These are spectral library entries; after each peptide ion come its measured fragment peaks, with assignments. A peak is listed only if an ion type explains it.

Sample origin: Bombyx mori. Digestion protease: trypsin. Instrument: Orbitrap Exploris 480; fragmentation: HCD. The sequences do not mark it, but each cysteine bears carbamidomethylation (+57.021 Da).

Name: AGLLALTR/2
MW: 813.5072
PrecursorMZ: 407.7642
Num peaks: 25
86.097 999 immonium L/I
101.072 29 a2
129.067 41 b2
143.119 48 GL-CO internal
157.135 55 LA-CO internal
158.093 35 y1-NH3
171.114 22 GL internal
175.120 119 y1
185.130 55 LA internal
197.130 47 LT-H2O internal
199.182 88 LL-CO internal
214.157 17 a3
215.139 30 LT internal
227.177 44 LL internal
242.152 168 b3
259.142 70 y2-NH3
276.169 48 y2
327.242 22 a4
355.234 18 b4
372.223 26 y3-NH3
389.254 140 y3
460.291 518 y4
573.376 423 y5
686.460 40 y6
743.484 73 y7
How sure: 99%

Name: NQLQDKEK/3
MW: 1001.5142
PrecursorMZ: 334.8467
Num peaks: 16
129.103 999 y1-H2O
130.087 542 y1-NH3
147.114 521 y1
226.083 131 b2-NH3
258.147 199 y2-H2O
260.144 135 y4^2+
276.159 149 y2
315.169 211 y5-H2O^2+
315.661 607 y5-NH3^2+
324.174 166 y5^2+
372.191 113 QDK internal
373.173 98 DKE internal
404.251 115 y3
519.279 127 y4
630.315 92 y5-NH3
647.336 91 y5
How sure: 99%

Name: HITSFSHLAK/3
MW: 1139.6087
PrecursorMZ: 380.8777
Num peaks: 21
120.082 999 immonium F
129.103 653 y1-H2O
130.087 466 y1-NH3
147.114 533 y1
218.152 139 y2
223.157 532 a2
234.652 89 y4^2+
251.152 444 b2
322.189 58 HLA internal
331.237 119 y3
338.186 121 SHL internal
352.204 59 b3
405.701 87 b7^2+
421.223 75 b4-H2O
439.232 104 b4
468.295 70 y4
555.329 105 y5
655.325 101 b6-H2O
673.334 126 b6
702.397 57 y6
789.430 56 y7
How sure: 99%

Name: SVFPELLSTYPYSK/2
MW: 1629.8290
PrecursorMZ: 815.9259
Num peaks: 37
159.114 772 a2
169.098 48 b2-H2O
173.130 60 LS-CO internal
187.109 649 b2
199.109 341 PE-CO internal
201.125 81 LS internal
215.141 52 EL-CO internal
216.136 74 y2-H2O
217.136 109 FP-CO internal
227.104 782 PE internal
233.130 97 YP-CO internal
234.147 275 y2
243.134 42 EL internal
245.130 134 FP internal
261.125 98 YP internal
316.168 38 b3-H2O
334.182 77 b3
340.189 586 PEL internal
348.158 94 PYS internal
374.173 141 FPE internal
397.209 57 y3
453.276 147 PELL internal
476.256 79 y4-H2O
494.264 999 y4
540.309 45 PELLS internal
641.356 42 PELLST internal
649.343 178 y11^2+
657.330 240 y5
722.872 49 y12^2+
758.378 193 y6
845.410 661 y7
958.496 458 y8
1071.581 393 y9
1182.610 47 y10-H2O
1200.618 282 y10
1297.677 522 y11
1444.746 51 y12
How sure: 99%

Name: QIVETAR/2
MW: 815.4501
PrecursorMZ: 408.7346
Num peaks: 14
86.097 999 immonium L/I
101.072 142 a1
102.056 294 immonium E
112.087 76 immonium R-NH3
158.093 105 y1-NH3
175.120 491 y1
214.156 238 a2
224.139 134 b2-H2O
347.207 267 y3
399.730 164 prec-H2O^2+
458.240 106 y4-H2O
476.249 486 y4
575.319 762 y5
688.403 84 y6
How sure: 98%